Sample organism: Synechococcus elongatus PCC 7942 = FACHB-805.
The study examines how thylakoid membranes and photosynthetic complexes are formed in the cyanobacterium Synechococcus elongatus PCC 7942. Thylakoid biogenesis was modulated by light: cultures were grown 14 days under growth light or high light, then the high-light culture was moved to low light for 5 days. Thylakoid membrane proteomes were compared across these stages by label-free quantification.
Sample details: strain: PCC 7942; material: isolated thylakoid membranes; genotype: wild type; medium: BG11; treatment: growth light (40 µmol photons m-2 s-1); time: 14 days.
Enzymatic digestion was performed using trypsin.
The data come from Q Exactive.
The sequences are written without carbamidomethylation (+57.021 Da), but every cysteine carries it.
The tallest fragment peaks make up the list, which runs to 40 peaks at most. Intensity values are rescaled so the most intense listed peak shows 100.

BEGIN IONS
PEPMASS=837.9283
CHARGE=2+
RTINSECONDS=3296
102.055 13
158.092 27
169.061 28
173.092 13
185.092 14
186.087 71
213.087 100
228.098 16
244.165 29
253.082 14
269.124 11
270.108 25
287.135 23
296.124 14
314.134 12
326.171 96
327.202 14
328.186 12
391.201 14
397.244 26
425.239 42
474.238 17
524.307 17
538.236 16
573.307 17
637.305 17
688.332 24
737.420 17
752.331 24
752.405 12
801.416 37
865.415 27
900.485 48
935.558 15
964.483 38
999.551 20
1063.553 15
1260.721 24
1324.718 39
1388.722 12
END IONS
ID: NATPDLVVLDVM[Oxidation]M[Oxidation]PK
Match probability: 99%
Mods: oxidation on M12 and oxidation on M13 | Mass error: +3.1 ppm | Cleavages seen: 10 of 14 | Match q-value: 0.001 | Neutral mass: 1673.842 Da
Assigned peaks:
internal PDL	326.171
b2	186.087
y8-CH4SO	900.485
internal PDLV	425.239
y12-CH4SO	1324.718
y8	964.483
y7-CH4SO	801.416
y2	244.165
b2-NH3	169.061
y7	865.415
a2	158.092
b3-NH3	270.108
y6	752.331
y6-CH4SO	688.332
b3	287.135
y9-CH4SO	999.551
y5	637.305
y5-CH4SO	573.307
y4-CH4SO	474.238
internal PDLVV	524.307
y4	538.236
y9	1063.553
y3-CH4SO	327.202
internal TPD-H2O	296.124
y3	391.201
y12	1388.722
internal DLV	328.186
internal TPD	314.134
b3-H2O	269.124